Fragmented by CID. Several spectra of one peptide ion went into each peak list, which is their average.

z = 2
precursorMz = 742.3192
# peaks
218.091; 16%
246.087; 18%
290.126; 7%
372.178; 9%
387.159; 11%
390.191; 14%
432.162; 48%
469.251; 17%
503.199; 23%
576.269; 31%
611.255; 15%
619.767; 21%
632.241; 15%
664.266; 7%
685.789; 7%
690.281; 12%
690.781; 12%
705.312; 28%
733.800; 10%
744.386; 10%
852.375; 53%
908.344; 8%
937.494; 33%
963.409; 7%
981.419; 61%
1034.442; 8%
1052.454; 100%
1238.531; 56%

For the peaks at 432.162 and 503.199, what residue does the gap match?
Measured gap 71.037 versus residue mass 71.037: a match to alanine (A).

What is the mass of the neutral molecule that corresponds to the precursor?
Subtract 1.00728 from the m/z and multiply the result by 2: 1482.624 Da.

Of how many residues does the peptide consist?
Residues: 11.

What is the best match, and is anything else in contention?
NMWAEFEWENK [secure]

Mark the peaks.
390.191 (y3+), 576.269 (y4+), 705.312 (y5+), 852.375 (y6+), 981.419 (y7+), 1052.454 (y8+), 1238.531 (y9+), 619.767 (y9++), 246.087 (b2+), 432.162 (b3+), 503.199 (b4+), 632.241 (b5+), 908.344 (b7+), 372.178 (y3-H2O+), 963.409 (y7-H2O+), 1034.442 (y8-H2O+), 611.255 (y9-NH3++), 218.091 (a2+), 733.800 (precursor-NH3++), 387.159 (int(WAE))

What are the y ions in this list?
y3, y4, y5, y6, y7, y8 and y9.

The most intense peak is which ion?
m/z 1052.454 is due to y8+, that is, the last 8 residues (AEFEWENK), charge 1+.

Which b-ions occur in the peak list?
b2, b3, b4, b5 and b7.

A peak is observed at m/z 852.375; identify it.
The ion y6+ gives the peak at m/z 852.375; it corresponds to the last 6 residues (FEWENK), charge 1+.